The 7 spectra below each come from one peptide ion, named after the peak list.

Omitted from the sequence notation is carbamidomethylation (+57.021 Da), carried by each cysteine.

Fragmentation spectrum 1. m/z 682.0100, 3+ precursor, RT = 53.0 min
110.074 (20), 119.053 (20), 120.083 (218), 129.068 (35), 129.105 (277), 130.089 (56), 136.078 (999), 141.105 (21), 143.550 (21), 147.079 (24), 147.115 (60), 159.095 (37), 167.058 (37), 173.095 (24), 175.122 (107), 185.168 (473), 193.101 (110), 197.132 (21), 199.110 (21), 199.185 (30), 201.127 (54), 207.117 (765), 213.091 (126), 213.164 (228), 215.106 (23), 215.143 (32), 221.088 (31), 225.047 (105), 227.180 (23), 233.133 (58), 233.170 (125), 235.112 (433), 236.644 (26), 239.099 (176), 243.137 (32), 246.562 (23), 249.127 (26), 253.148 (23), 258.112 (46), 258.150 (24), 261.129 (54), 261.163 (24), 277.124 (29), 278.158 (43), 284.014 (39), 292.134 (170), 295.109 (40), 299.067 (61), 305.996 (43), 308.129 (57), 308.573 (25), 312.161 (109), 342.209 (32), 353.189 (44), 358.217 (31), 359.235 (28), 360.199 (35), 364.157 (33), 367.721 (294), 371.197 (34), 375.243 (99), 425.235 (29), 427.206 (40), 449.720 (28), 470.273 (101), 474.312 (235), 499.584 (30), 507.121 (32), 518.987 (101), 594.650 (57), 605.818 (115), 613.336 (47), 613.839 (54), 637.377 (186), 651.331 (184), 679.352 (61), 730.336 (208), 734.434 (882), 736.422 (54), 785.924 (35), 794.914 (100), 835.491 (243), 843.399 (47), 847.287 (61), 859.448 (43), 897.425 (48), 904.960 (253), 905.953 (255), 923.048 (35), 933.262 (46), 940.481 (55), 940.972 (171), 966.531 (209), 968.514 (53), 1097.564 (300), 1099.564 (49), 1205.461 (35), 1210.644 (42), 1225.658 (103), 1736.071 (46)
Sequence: [+42.0106]-LARTAGTSFMMTPYVVTR 0.90
Monoisotopic mass: 2043.0282 Da; Precursor mass error: -9.8 ppm; Explained intensity: 35%; Neutral mass: 2043.008 Da; Order not shown by the fragments: L1-F9, V16-T17
Assignments:
y1	175.122
y3	375.243
y4	474.312
y5	637.377
y6	734.434
y6++	367.721
y7	835.491
y8	966.531
y9	1097.564
y3-NH3	358.217
internal PYV	360.199
imm(F)	120.083
imm(Y)	136.078

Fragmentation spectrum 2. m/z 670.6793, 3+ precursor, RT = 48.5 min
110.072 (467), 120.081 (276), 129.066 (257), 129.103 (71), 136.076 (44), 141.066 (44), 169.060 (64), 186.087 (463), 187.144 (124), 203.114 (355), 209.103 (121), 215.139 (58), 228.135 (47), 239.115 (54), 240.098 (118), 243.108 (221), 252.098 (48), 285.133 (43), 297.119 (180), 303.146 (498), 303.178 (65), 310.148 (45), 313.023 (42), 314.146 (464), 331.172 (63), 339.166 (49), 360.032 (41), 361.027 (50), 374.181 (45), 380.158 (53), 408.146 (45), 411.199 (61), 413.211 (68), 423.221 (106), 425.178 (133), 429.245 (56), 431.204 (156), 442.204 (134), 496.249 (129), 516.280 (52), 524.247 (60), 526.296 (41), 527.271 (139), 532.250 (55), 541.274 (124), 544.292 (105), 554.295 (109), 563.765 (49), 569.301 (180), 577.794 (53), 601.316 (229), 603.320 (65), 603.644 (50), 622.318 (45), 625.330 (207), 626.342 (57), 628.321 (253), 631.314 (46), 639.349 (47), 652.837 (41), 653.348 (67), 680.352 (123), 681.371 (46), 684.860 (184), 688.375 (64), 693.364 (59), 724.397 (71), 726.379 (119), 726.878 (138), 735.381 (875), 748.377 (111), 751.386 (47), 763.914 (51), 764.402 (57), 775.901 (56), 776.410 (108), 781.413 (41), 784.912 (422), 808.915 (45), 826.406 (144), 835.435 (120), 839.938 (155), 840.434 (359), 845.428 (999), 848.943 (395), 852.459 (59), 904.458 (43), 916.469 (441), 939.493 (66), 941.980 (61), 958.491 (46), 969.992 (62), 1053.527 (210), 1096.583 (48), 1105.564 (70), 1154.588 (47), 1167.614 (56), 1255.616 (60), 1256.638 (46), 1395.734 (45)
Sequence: AGGQQVTLTTHAPFGLGAHF 0.99
Monoisotopic mass: 2009.0119 Da; Precursor mass error: +2.1 ppm; Explained intensity: 71%; Neutral mass: 2009.016 Da; Order not shown by the fragments: H19-F20
Assignments:
y2	303.146
y3	374.181
y4	431.204
y5	544.292
y6	601.316
y7	748.377
y8	845.428
y8++	423.221
y9	916.469
y10	1053.527
y10++	527.271
y11	1154.588
y11++	577.794
y12	1255.616
y12++	628.321
y13++	684.860
y14++	735.381
y15++	784.912
y16++	848.943
y19++	969.992
b2	129.066
b3	186.087
b4	314.146
b5	442.204
b6	541.274
y2-H2O	285.133
y14-H2O++	726.379
y15-H2O++	775.901
y16-H2O++	839.938
y16-NH3++	840.434
y17-NH3++	904.458
b4-NH3	297.119
b5-NH3	425.178
b6-NH3	524.247
b10-H2O	939.493
b16-H2O++	781.413
internal TL-CO	187.144
internal HA	209.103
internal TL	215.139
internal QV	228.135
internal TH	239.115
internal GGQ	243.108
internal TTHA	411.199
imm(H)	110.072
imm(F)	120.081
y14-H2O++ isotope	726.878

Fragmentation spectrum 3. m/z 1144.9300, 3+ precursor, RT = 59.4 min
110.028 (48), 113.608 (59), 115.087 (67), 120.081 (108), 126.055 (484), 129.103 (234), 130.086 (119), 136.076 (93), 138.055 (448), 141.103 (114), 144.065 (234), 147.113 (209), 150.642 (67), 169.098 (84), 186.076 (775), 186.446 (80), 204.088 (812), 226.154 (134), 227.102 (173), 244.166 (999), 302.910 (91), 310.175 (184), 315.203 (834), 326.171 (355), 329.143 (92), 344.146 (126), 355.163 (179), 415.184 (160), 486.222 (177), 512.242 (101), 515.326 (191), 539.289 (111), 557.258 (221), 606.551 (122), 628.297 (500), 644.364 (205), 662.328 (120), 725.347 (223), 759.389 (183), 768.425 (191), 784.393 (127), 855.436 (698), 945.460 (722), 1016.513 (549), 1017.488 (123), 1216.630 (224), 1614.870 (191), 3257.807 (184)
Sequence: ARADEVAAAPEQIAADIPEVVVSLAWDESLAPK with an M+1 precursor 0.85; else ARADEVAAAPEQ[+0.9840]IAADIPEVVVSLAWDESLAPK 0.05
Either deamidation, or the instrument picked a heavier isotope.
Monoisotopic mass: 3430.7620 Da; Explained intensity: 53%; Neutral mass: 3431.768 Da (M+1 peak); Order not shown by the fragments: A1-A8, P10-V22, S23-L24, S29-L30
Assignments (best match):
y1	147.113
y2	244.166
y3	315.203
y5	515.326
y6	644.364
y7	759.389
y8	945.460
y9	1016.513
y11	1216.630
b8	784.393
b9	855.436
y1-H2O	129.103
y1-NH3	130.086
y2-H2O	226.154
internal AP-CO	141.103
internal AP	169.098
internal PE	227.102
internal DIP	326.171
internal DEV	344.146
internal PEQ	355.163
internal ADEV	415.184

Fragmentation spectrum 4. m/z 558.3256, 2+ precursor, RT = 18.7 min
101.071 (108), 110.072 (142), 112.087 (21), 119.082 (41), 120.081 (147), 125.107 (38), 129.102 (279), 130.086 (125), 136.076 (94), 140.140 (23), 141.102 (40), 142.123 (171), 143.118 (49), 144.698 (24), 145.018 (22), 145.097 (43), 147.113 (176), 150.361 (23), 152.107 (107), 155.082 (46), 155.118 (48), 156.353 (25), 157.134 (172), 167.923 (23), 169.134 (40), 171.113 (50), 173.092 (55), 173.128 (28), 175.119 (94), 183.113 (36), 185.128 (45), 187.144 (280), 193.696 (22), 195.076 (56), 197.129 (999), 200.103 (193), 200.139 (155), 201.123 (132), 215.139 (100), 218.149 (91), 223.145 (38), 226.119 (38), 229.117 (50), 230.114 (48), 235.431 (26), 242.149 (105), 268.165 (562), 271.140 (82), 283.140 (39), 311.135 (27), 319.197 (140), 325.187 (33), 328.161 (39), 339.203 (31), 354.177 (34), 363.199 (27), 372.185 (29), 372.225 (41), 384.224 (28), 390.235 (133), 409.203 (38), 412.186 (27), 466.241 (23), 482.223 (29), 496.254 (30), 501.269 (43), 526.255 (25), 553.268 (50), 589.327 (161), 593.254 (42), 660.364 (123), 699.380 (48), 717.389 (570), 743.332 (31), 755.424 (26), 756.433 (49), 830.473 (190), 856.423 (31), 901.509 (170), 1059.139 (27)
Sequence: LTALGAAQATAK 0.99
Monoisotopic mass: 1114.6346 Da; Precursor mass error: +1.8 ppm; Explained intensity: 72%; Neutral mass: 1114.637 Da; Order not shown by the fragments: L1-T2, A7-Q8
Assignments:
y1	147.113
y2	218.149
y3	319.197
y4	390.235
y6	589.327
y7	660.364
y8	717.389
y9	830.473
y10	901.509
b2	215.139
y1-H2O	129.102
y1-NH3	130.086
y2-H2O	200.139
y2-NH3	201.123
y4-H2O	372.225
y5-NH3	501.269
y8-H2O	699.380
b2-H2O	197.129
b3-H2O	268.165
a2	187.144
internal LG-CO	143.118
internal TA-CO	145.097
internal TA-H2O	155.082
internal AL-CO	157.134
internal LG	171.113
internal TA	173.092
internal AL	185.128
internal AQ	200.103
internal ALG	242.149
internal AAQ	271.140
internal GAAQ	328.161
internal AQAT	372.185
imm(Q)	101.071

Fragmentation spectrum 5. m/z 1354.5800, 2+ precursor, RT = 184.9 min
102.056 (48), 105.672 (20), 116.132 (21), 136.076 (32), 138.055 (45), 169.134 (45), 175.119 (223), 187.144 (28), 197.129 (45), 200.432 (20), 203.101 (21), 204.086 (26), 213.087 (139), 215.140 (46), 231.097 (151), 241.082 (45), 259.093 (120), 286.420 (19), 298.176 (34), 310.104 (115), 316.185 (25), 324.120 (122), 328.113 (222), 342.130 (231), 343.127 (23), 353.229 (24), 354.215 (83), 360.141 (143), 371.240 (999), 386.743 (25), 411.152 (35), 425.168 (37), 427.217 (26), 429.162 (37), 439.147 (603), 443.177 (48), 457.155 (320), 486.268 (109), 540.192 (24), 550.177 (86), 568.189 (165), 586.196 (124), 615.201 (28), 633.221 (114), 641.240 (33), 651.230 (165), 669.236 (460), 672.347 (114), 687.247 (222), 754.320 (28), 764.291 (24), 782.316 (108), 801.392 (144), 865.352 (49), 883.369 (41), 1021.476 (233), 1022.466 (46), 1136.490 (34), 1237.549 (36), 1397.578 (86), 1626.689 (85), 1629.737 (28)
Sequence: QDTEETITYTQCTDGYEWDPVR with an M+1 precursor 0.90
Monoisotopic mass: 2706.1392 Da; Explained intensity: 62%; Neutral mass: 2707.145 Da (M+1 peak); Order not shown by the fragments: Q1-Y9, T10-Q11, G15-Y16, P20-V21
Assignments:
y1	175.119
y3	371.240
y4	486.268
y5	672.347
y6	801.392
y8	1021.476
y9	1136.490
y10	1237.549
y11	1397.578
y13	1626.689
y3-H2O	353.229
y3-NH3	354.215
y12-H2O++	754.320
b3-NH3	328.113
b4-NH3	457.155
b5-NH3	586.196
b6-NH3	687.247
internal PV-CO	169.134
internal TI-CO	187.144
internal PV	197.129
internal TE-CO	203.101
internal DP	213.087
internal TI	215.140
internal TE	231.097
internal EE-H2O	241.082
internal EE	259.093
internal TIT-H2O	298.176
internal TIT	316.185
internal TEE-H2O	342.130
internal TEE	360.141
imm(E)	102.056
imm(Y)	136.076

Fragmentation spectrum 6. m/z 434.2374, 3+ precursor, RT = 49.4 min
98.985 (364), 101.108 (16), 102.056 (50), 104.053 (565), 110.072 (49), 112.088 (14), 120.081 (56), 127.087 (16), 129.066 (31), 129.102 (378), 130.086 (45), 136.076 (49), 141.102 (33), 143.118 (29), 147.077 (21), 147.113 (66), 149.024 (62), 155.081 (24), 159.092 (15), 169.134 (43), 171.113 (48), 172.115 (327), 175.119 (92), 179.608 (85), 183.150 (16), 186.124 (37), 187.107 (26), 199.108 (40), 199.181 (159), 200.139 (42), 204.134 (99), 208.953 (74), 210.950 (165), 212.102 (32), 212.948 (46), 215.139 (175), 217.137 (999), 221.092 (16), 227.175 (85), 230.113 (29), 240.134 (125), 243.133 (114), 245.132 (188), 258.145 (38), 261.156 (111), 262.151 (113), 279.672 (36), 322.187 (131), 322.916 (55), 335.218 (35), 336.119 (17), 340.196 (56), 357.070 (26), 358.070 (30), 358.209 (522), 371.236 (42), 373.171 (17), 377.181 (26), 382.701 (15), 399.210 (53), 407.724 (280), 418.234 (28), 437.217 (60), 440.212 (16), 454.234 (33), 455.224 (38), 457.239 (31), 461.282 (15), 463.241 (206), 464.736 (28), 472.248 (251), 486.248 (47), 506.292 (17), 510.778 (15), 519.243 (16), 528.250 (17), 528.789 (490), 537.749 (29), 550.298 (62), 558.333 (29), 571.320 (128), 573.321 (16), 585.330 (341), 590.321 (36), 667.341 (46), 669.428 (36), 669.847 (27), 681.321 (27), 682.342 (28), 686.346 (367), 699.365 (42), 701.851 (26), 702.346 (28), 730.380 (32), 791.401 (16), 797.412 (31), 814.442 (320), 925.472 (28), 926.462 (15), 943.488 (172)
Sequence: MLLEKDVNPGGK 0.99
Monoisotopic mass: 1299.6857 Da; Precursor mass error: +3.6 ppm; Explained intensity: 70%; Neutral mass: 1299.690 Da; Order not shown by the fragments: L3-E4
Assignments:
y1	147.113
y2	204.134
y3	261.156
y4	358.209
y4++	179.608
y5	472.248
y6	571.320
y7	686.346
y8	814.442
y8++	407.724
y10++	528.789
y11++	585.330
b2	245.132
b6	730.380
b8	943.488
y1-H2O	129.102
y1-NH3	130.086
y2-H2O	186.124
y2-NH3	187.107
y4-H2O	340.196
y5-NH3	455.224
y8-NH3	797.412
y8-NH3++	399.210
b8-H2O	925.472
b8-NH3	926.462
b8-H2O++	463.241
a2	217.137
internal PG-CO	127.087
internal PG	155.081
internal LL-CO	199.181
internal NP	212.102
internal LE-CO	215.139
internal LL	227.175
internal EK-H2O	240.134
internal LE	243.133
internal EK	258.145
internal EKD	373.171
internal KDVN	457.239
imm(K)	101.108
imm(E)	102.056
imm(M)	104.053

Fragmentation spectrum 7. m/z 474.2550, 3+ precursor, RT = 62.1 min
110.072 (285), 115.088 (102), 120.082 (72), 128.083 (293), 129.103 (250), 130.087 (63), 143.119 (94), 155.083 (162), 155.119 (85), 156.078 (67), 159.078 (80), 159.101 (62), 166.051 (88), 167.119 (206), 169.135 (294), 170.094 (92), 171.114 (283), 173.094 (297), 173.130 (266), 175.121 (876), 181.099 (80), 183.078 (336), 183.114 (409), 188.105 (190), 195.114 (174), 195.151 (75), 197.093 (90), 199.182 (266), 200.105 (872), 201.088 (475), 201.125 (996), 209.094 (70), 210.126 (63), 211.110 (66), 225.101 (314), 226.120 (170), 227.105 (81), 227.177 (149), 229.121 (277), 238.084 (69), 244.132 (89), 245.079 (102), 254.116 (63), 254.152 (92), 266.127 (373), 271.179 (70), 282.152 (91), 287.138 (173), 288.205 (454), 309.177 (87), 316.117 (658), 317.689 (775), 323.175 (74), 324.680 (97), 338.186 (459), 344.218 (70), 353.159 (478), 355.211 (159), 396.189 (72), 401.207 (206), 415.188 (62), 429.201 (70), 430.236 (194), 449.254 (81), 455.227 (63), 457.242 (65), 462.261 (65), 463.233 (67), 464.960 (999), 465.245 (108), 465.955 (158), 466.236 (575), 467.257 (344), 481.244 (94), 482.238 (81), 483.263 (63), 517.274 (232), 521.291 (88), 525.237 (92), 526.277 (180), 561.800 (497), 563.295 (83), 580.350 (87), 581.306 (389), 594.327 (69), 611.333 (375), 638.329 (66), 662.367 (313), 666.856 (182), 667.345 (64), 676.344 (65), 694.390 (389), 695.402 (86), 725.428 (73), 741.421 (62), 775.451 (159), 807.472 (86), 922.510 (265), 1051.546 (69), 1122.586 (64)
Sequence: AQVAEDILDKYR 0.99
Monoisotopic mass: 1419.7358 Da; Precursor mass error: +5.2 ppm; Explained intensity: 31%; Neutral mass: 1419.743 Da; Order not shown by the fragments: A1-Q2, D9-K10
Assignments:
y1	175.121
y2	338.186
y4	581.306
y5	694.390
y6	807.472
y7	922.510
y8	1051.546
y8++	526.277
y9	1122.586
y9++	561.800
y10++	611.333
b2	200.105
y3-NH3	449.254
y4-H2O	563.295
y4-H2O++	282.152
y8-H2O++	517.274
y11-NH3++	666.856
b2-NH3	183.078
b5-H2O	481.244
a3	271.179
internal AED	316.117
internal VAED	415.188
internal AEDI	429.201

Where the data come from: Source organism: Homo sapiens. Fragmented using HCD.